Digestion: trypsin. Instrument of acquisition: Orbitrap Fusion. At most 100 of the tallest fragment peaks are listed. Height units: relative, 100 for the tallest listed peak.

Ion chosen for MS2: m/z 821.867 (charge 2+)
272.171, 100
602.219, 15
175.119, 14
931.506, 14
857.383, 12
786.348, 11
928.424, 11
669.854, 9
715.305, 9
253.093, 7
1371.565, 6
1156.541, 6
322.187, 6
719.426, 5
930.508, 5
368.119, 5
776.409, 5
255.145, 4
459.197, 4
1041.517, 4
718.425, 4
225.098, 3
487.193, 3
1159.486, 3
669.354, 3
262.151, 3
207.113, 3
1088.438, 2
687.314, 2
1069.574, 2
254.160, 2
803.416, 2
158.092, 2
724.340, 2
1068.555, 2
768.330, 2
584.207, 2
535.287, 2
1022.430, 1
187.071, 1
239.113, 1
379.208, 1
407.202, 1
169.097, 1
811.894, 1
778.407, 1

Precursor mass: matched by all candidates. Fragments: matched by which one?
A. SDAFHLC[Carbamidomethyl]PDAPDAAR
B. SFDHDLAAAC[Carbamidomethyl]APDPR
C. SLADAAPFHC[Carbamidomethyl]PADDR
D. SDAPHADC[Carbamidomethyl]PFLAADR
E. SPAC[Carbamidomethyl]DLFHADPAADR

Chosen: B (SFDHDLAAAC[Carbamidomethyl]APDPR).

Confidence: high
Fragment matches: y1-NH3 at 158.092 | int. AP at 169.097 | y1 at 175.119 | a2 at 207.113 | int. DH-CO at 225.098 | int. DH at 253.093 | y2-H2O at 254.160 | y2-NH3 at 255.145 | y2 at 272.171 | int. DHD at 368.119 | a4 at 459.197 | b4 at 487.193 | b5-H2O at 584.207 | b5 at 602.219 | a6 at 687.314 | b6 at 715.305 | b7-H2O at 768.330 | b7 at 786.348 | b8 at 857.383 | b9 at 928.424 | y10 at 1041.517 | b10 at 1088.438 | y11 at 1156.541 | b11 at 1159.486 | b13 at 1371.565